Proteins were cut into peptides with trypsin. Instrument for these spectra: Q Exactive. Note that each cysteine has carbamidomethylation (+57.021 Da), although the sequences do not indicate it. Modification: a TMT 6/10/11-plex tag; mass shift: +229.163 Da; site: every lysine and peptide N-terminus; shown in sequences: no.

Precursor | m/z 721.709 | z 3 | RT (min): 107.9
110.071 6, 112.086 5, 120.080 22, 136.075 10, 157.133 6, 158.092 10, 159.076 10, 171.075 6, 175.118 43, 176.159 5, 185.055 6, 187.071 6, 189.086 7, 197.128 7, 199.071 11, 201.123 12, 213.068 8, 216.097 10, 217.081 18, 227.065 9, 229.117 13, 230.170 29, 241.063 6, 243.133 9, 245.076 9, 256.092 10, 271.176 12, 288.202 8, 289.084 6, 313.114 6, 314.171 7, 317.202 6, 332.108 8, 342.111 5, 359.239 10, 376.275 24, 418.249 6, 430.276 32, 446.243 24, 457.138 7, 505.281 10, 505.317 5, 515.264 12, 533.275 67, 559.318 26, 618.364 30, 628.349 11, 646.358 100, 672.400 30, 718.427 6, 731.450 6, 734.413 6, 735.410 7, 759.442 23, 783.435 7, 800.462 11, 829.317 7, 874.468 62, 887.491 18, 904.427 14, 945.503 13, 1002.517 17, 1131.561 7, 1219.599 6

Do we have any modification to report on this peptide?
No, none.

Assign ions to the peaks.
y1 +R (175.118), y2 +I (288.202), y3 +A (359.239), y4 +A (430.276), y5 +E (559.318), y6 +L (672.400), y7 +Q (800.462), y8 +S (887.491), y9 +D (1002.517), y10 +E (1131.561), b1 +S (317.202), b2 +E (446.243), b3 +S (533.275), b4 +L (646.358), b5 +I (759.442), b6 +D (874.468), b7 +A (945.503), y1-17 (158.092), y2-17 (271.176), y7-17 (783.435), b3-18 (515.264), b4-18 (628.349), a2 (418.249), a3 (505.281), a4 (618.364), a5 (731.450), int AS (159.076), int DA (187.071), int ES-28 (189.086), int ES-18 (199.071), int SL (201.123), int SQ (216.097), int ES (217.081), int ED-18 (227.065), int ID (229.117), int LE (243.133), int ED (245.076), int LEA (314.171), int SED (332.108), imm R-17 (112.086), intact tag (230.170)

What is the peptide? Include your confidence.
SESLIDASEDSQLEAAIR
Assignment confidence: 90%

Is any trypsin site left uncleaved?
It has none.

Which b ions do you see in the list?
b1, b2, b3, b4, b5, b6 and b7.

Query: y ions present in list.
y1, y2, y3, y4, y5, y6, y7, y8, y9 and y10.

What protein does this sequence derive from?
UBX domain-containing protein 7 (UBXN7, O94888), residues 278 to 295.